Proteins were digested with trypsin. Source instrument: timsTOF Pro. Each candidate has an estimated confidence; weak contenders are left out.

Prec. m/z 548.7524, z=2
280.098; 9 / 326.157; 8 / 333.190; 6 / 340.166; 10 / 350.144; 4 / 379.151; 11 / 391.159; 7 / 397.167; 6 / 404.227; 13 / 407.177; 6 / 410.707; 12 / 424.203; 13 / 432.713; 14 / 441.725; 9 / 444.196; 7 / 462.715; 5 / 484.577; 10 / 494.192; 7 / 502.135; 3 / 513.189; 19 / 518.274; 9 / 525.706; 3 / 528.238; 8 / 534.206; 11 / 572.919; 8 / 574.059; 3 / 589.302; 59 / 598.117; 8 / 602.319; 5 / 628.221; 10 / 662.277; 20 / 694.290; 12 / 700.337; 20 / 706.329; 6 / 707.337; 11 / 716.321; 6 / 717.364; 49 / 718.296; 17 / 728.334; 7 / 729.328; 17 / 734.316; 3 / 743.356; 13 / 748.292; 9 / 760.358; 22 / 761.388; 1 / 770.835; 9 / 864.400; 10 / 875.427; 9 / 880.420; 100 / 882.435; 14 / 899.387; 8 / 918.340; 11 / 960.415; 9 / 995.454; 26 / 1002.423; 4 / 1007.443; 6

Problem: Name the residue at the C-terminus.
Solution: Lysine, written K.

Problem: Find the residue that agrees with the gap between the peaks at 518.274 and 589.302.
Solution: The spacing of 71.028 matches alanine (A), whose residue mass is 71.037.

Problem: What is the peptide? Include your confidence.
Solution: TDYQANAWK (confidence 0.99)

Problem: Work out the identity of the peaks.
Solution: 333.190 is y2, 404.227 is y3, 518.274 is y4, 589.302 is y5, 700.337 is y6-NH3, 717.364 is y6, 880.420 is y7, 995.454 is y8

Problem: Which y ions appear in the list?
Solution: y2, y3, y4, y5, y6, y7 and y8.

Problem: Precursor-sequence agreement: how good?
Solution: Since the calculated m/z is 548.7565, the error works out to -7.5 ppm.